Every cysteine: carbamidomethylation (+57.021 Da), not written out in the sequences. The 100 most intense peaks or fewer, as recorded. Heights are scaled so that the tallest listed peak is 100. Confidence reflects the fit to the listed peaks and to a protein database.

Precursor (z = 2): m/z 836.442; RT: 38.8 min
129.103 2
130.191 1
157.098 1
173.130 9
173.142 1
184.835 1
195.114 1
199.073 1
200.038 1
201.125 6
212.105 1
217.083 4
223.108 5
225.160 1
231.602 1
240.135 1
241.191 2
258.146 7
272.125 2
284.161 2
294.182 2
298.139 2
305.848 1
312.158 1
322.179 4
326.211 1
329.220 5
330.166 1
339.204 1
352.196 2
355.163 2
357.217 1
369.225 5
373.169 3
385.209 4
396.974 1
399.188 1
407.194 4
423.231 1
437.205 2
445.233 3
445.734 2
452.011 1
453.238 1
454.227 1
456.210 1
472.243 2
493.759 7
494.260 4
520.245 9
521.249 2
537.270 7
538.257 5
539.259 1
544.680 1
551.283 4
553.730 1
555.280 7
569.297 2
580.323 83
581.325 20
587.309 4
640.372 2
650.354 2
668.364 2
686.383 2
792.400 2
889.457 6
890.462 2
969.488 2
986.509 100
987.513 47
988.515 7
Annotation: {"129.103": "internal GV-CO", "157.098": "internal GV", "173.130": "a2", "195.114": "internal PP", "199.073": "internal DT-H2O", "201.125": "b2", "212.105": "internal PN", "217.083": "internal DT", "240.135": "b3-H2O", "258.146": "b3", "272.125": "internal GVD", "312.158": "internal DTL-H2O", "329.220": "a4", "330.166": "internal DTL", "339.204": "b4-H2O", "352.196": "y3-NH3", "357.217": "b4", "369.225": "y3", "385.209": "internal LGVD", "407.194": "internal PPPD", "445.233": "y8²⁺", "445.734": "y8²⁺ M+1", "454.227": "b5-H2O", "472.243": "b5", "493.759": "y9²⁺", "494.260": "y9²⁺ M+1", "555.280": "b6-H2O", "580.323": "y5", "581.325": "y5 M+1", "668.364": "b7-H2O", "686.383": "b7", "792.400": "y7", "889.457": "y8", "890.462": "y8 M+1", "969.488": "y9-NH3", "986.509": "y9", "987.513": "y9 M+1", "988.515": "y9 M+2"}
Peptide candidates:
  SLGVDTLPPPDPNPPR (firm)
Calculated monoisotopic mass: 1670.8628 Da; Matched intensity: 82%; Bonds covered: 9 of 15; Neutral mass: 1670.869 Da

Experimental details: Sample: Homo sapiens. Fragmentation = HCD.